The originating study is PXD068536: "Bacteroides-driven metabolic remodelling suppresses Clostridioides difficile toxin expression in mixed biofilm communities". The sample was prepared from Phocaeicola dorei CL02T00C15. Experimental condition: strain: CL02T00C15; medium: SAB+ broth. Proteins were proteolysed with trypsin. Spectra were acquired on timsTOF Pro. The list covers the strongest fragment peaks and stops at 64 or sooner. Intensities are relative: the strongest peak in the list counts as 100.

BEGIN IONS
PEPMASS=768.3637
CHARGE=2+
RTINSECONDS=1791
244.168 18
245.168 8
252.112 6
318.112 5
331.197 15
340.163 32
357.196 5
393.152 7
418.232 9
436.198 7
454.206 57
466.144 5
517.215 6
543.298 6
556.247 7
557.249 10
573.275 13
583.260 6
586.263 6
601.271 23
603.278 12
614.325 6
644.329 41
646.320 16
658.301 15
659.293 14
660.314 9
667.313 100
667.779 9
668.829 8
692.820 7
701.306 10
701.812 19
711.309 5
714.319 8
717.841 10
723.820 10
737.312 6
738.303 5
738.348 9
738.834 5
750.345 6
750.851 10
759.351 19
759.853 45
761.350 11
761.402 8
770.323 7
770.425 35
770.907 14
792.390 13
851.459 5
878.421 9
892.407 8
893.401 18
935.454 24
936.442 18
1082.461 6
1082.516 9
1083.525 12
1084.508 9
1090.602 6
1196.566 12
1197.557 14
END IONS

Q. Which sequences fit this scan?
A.
1. TTHNFGSFPESSPK, very high, 99%

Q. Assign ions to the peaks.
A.
| m/z | ion |
|---|---|
| 244.168 | y_2+ |
| 252.112 | HN internal |
| 331.197 | y_3+ |
| 340.163 | b_3+ |
| 418.232 | y_4+ |
| 436.198 | b_4-H2O+ |
| 454.206 | b_4+ |
| 583.260 | b_5-H2O+ |
| 601.271 | b_5+ |
| 603.278 | b_11++ |
| 644.329 | y_6+ |
| 658.301 | b_6+ |
| 667.313 | y_12++ |
| 717.841 | y_13++ |
| 759.351 | precursor-H2O++ |
| 759.853 | precursor-NH3++ |
| 878.421 | y_8+ |
| 892.407 | b_8+ |
| 935.454 | y_9+ |
| 1082.516 | y_10+ |
| 1083.525 | y_10+ isotope |
| 1196.566 | y_11+ |

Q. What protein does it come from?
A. DUF1573 domain-containing protein (FSA04_01395, A0A5C6LJD8), residues 35 to 48 (not unique: other genes encoding it, 2).

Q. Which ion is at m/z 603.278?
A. The peak at m/z 603.278 is the ion b_11++, which here means the first 11 residues (TTHNFGSFPES), charge 2+.

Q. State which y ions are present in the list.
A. y2, y3, y4, y6, y8, y9, y10, y11, y12 and y13.